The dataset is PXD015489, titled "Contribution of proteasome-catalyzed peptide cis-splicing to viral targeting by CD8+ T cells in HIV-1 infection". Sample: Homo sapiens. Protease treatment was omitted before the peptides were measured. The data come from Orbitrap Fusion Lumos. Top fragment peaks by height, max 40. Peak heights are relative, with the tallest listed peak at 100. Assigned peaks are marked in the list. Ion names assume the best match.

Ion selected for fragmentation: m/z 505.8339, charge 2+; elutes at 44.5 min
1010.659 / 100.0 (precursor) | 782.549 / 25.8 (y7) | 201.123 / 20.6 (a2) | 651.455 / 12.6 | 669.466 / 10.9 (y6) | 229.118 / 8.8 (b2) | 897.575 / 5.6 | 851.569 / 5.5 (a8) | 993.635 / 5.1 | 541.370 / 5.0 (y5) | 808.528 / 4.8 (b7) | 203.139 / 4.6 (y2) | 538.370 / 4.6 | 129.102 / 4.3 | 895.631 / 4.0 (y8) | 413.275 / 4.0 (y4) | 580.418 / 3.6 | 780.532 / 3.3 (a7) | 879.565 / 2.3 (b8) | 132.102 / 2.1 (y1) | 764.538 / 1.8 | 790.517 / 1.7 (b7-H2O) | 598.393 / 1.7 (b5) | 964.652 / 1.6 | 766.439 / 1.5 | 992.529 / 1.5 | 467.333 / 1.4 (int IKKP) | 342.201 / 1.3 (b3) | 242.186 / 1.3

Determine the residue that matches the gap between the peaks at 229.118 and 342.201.
For a gap of 113.083, the match is leucine or isoleucine (L/I), with residue mass 113.084.

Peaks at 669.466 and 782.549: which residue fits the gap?
It works out to 113.083, which fits leucine or isoleucine (L/I) (residue mass 113.084).

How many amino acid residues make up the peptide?
Residues: 9.

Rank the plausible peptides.
DIIKKPIAL
How sure: confident

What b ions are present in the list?
b2, b3, b5, b7 and b8.